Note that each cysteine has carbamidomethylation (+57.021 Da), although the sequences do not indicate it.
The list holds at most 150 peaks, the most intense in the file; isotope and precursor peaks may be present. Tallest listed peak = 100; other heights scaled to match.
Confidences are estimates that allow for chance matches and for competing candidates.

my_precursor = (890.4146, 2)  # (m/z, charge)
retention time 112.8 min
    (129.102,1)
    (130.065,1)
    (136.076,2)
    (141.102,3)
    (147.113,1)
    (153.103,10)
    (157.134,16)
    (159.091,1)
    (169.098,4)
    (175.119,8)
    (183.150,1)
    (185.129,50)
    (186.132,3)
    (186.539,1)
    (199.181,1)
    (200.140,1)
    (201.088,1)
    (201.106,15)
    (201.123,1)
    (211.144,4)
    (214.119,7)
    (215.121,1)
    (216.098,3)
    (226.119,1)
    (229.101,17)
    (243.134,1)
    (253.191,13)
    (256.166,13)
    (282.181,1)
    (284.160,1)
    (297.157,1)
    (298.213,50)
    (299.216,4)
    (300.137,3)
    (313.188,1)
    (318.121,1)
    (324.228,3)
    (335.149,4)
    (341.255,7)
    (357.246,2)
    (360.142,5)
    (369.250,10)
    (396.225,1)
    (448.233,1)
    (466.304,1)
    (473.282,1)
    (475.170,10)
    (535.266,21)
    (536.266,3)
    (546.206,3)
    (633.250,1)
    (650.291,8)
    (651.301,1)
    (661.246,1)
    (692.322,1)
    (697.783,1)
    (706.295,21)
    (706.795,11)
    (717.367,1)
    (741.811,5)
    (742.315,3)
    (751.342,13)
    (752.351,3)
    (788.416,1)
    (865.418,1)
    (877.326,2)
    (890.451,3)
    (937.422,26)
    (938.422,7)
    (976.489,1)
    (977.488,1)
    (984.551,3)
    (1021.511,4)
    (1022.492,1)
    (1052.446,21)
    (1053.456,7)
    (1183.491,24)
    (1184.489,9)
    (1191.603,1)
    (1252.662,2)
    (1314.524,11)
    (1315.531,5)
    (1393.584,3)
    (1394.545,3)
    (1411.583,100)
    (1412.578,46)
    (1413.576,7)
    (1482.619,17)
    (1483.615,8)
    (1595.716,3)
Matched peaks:
175.119,y1 +R
335.149,y2 +C
448.233,y3 +L
535.266,y4 +S
650.291,y5 +D
751.342,y6 +T
937.422,y7 +W
1052.446,y8 +D
1183.491,y9 +M
1314.524,y10 +M
1411.583,y11 +P
706.295,y11(2+)
1482.619,y12 +A
741.811,y12(2+)
1595.716,y13 +I
185.129,b2 +LA
298.213,b3 +I
369.250,b4 +A
466.304,b5 +P
318.121,y2-17
1393.584,y11-18
1394.545,y11-17
697.783,y11-17(2+)
157.134,a2
341.255,a4
141.102,int AP-28
169.098,int AP
201.106,int PM-28
201.123,int SL
229.101,int PM
256.166,int AIA
282.181,int IAP
300.137,int APM
360.142,int PMM
475.170,int PMMD
661.246,int PMMDW
159.091,Imm-W
186.132,b2 isotope
299.216,b3 isotope
536.266,y4 isotope
706.795,y11(2+) isotope
742.315,y12(2+) isotope
752.351,y6 isotope
938.422,y7 isotope
1053.456,y8 isotope
1184.489,y9 isotope
1315.531,y10 isotope
1412.578,y11 isotope
1413.576,y11 2nd isotope
1483.615,y12 isotope
Shortlist:
* LAIAPMMDWTDSLCR | 0.99
Modifications: only the fixed ones; Molecular formula: C76H122N20O23S3; Calculated mass: 1778.8154 Da; Error: -0.4 ppm; Share of listed intensity explained: 88%; Bond coverage: 13 of 14; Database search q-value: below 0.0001; Taxon: Paracoccus denitrificans; Neutral mass: 1778.815 Da

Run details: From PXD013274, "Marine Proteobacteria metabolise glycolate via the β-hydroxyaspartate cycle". Organism: Paracoccus denitrificans PD1222. The sample: strain: PD1222; material: cells; time: mid-exponential phase; extract: SDS lysate, tryptic peptides (SP3). The peptides result from digestion with trypsin. Analysis was carried out on Q Exactive.